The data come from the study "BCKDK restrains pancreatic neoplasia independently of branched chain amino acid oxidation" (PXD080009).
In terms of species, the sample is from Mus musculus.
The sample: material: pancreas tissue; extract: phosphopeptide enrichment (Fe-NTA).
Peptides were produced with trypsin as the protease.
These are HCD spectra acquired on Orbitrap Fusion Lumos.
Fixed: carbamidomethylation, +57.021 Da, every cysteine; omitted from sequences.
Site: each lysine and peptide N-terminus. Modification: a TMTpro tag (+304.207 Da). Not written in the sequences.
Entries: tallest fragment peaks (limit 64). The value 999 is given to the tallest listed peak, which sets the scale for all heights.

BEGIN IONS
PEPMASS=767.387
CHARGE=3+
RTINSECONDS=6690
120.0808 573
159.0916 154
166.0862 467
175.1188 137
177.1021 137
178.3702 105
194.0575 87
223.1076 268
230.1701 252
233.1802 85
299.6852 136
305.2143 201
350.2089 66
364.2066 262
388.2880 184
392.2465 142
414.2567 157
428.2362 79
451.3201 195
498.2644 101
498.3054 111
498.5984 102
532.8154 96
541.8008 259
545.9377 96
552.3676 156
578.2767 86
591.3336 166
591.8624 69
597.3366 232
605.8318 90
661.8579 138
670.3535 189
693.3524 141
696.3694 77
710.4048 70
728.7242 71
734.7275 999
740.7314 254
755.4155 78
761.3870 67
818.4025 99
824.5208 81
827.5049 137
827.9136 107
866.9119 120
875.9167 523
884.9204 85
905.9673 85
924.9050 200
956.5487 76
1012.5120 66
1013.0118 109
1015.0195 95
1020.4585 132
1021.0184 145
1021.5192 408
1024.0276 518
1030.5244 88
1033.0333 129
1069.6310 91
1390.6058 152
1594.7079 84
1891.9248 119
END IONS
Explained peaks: 175.1188 -> y1; 827.5049 -> y4; 414.2567 -> y4++; 956.5487 -> y5; 1069.6310 -> y6; 591.8624 -> y7++; 392.2465 -> b1; 693.3524 -> b3; 755.4155 -> y10-H3PO4++; 905.9673 -> y12-H3PO4++; 1020.4585 -> b6-H3PO4; 734.7275 -> precursor-H3PO4+++; 761.3870 -> precursor-H2O+++; 159.0916 -> immonium W; 305.2143 -> intact tag
Sequence: SWDS(ph)EEILEGYKR
Assignment confidence: 0.99
Explained intensity: 24% | Bonds covered: 7 of 12 | From protein: Asparagine--tRNA ligase, cytoplasmic (Nars1, Q8BP47) | Position in protein: 490-502